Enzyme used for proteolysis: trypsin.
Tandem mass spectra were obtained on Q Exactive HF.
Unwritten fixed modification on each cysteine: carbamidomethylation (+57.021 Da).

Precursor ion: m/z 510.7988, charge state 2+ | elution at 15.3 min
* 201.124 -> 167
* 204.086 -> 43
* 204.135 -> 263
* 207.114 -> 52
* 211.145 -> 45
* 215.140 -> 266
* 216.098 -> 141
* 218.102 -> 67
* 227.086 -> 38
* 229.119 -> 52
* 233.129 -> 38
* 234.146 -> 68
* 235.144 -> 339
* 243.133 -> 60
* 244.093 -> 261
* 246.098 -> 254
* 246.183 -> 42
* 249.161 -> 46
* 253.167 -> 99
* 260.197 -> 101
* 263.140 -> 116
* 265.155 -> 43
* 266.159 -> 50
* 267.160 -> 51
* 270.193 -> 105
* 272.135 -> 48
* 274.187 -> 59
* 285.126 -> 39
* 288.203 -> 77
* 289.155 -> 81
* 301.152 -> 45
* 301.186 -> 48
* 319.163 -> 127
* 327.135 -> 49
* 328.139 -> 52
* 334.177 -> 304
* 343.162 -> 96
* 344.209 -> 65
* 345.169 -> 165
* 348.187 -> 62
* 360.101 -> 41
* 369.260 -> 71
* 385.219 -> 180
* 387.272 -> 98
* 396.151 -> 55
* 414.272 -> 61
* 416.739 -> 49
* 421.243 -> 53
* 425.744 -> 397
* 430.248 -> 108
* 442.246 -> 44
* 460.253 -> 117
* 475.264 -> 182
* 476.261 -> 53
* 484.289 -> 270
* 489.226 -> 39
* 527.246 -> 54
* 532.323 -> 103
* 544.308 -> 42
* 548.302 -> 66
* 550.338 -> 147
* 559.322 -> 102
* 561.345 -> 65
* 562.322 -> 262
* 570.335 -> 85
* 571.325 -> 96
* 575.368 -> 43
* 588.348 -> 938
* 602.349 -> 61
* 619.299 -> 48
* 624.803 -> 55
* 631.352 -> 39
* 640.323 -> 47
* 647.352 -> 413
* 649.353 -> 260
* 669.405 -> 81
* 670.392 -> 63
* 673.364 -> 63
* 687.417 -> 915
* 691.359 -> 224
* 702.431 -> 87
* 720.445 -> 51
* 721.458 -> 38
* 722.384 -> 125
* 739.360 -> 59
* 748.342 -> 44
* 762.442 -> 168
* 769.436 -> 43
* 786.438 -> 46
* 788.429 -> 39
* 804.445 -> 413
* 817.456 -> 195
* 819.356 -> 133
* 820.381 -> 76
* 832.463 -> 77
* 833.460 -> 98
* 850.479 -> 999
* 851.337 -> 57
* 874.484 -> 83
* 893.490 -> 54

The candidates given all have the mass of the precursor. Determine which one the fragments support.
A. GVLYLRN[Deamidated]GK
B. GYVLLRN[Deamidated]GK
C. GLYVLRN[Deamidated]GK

The peptide is GLYVLRN[Deamidated]GK (C). b and y ions matched to peaks: 7 for A, 7 for B and 12 for C.

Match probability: 99%
Marked peaks:
* 850.479 = y7
* 588.348 = y5
* 687.417 = y6
* 425.744 = y7++
* 334.177 = b3
* 484.289 = internal VLRN[Deamidated]
* 204.135 = y2
* 817.456 = b7
* 475.264 = y4
* 385.219 = internal LRN[Deamidated]
* 319.163 = y3
* 532.323 = internal YVLR
* 833.460 = y7-NH3
* 571.325 = y5-NH3
* 702.431 = b6
* 874.484 = b8
* 369.260 = internal VLR
* 344.209 = y6++
* 670.392 = y6-NH3
* 301.152 = y3-H2O